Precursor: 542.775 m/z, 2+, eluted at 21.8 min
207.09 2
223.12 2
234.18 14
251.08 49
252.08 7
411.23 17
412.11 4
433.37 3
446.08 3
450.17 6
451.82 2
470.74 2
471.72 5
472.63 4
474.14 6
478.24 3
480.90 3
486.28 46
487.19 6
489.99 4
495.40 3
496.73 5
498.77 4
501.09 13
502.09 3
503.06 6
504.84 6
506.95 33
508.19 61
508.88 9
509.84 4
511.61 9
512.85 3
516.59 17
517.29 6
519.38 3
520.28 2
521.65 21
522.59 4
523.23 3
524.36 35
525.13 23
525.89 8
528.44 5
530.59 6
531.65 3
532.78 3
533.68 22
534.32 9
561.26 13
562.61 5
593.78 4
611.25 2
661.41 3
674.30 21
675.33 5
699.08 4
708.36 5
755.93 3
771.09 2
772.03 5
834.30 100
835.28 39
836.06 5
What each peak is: 474.14: y4 | 561.26: y5 +S | 674.30: y6 +I | 834.30: y7 +C[Carbamidomethyl] | 486.28: y8^2 +H | 251.08: b2 +IH | 411.23: b3 +C[Carbamidomethyl] | 524.36: b4 +I | 611.25: b5 +S | 708.36: b6 +P | 223.12: a2 | 533.68: precursor-H2O^2 | 412.11: b3 13C | 675.33: y6 13C | 835.28: y7 13C
Best match: IHC[Carbamidomethyl]ISPAMR, 0.99
PTMs: carbamidomethylation on C3 | Explained intensity: 50% | Cleavages seen: 6 of 8 | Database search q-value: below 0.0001 | Observed mass: 1083.535 Da

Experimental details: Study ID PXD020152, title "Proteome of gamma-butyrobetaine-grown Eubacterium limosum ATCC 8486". The biological material was derived from Eubacterium limosum. Sample details: strain: ATCC 8486; genome: CP019962.1; material: cells; treatment: gamma-butyrobetaine as growth substrate; dose: 50 mM; medium: defined anaerobic low salt medium. Cleavage enzyme: trypsin. Analysis was carried out on Orbitrap Fusion. Fragment tolerance: 0.5 m/z.